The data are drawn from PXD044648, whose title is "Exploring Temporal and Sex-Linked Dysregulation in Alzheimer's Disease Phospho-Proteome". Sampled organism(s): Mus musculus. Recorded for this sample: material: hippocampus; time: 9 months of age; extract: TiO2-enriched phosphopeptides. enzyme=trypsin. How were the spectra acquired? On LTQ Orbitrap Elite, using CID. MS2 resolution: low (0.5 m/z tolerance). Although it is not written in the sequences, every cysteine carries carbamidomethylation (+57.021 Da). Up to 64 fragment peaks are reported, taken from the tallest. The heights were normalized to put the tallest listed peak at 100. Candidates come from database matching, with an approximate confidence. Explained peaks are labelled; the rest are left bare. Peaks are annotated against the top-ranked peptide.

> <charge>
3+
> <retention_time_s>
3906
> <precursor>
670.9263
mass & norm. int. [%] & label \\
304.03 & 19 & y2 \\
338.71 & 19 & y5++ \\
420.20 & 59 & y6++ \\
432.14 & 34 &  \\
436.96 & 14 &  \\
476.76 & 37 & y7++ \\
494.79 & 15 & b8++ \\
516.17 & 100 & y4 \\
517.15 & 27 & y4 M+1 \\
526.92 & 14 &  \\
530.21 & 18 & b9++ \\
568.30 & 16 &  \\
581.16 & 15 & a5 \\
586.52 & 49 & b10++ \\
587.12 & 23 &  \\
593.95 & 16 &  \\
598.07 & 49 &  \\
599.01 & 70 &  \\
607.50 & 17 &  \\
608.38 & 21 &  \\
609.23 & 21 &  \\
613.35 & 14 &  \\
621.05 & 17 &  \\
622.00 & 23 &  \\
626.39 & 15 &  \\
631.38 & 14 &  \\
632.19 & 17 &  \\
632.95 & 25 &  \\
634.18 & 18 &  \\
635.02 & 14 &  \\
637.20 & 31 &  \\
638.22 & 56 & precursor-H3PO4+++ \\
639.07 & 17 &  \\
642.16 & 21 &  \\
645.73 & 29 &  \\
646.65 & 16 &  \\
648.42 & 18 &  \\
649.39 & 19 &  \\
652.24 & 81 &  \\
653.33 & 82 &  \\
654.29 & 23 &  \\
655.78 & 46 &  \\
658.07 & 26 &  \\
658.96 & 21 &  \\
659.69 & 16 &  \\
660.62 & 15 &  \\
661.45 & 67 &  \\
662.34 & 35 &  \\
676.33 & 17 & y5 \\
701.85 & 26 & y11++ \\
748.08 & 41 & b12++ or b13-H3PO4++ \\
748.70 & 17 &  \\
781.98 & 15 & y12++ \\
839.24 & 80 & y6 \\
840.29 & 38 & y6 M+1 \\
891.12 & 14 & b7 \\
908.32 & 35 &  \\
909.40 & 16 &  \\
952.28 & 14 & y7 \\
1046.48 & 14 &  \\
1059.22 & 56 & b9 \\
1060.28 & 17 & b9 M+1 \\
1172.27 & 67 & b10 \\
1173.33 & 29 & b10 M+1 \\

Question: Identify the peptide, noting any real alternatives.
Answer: GDIYCS[+79.9663]DPALYCPDER
Confidence: 0.85
Alternatives: GDIY[+79.9663]CSDPALYCPDER (0.10)

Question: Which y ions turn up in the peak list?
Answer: y2, y4, y5, y6, y7, y11 and y12.

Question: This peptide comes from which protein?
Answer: Brain-enriched guanylate kinase-associated protein (Begain, Q68EF6), residues 224 to 239.

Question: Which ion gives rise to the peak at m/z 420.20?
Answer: mz=420.20; ion=y6++; description=the last 6 residues (YCPDER), charge 2+

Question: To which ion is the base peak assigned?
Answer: The peak at m/z 516.17 is assigned to y4, which represents the last 4 residues (PDER), charge 1+.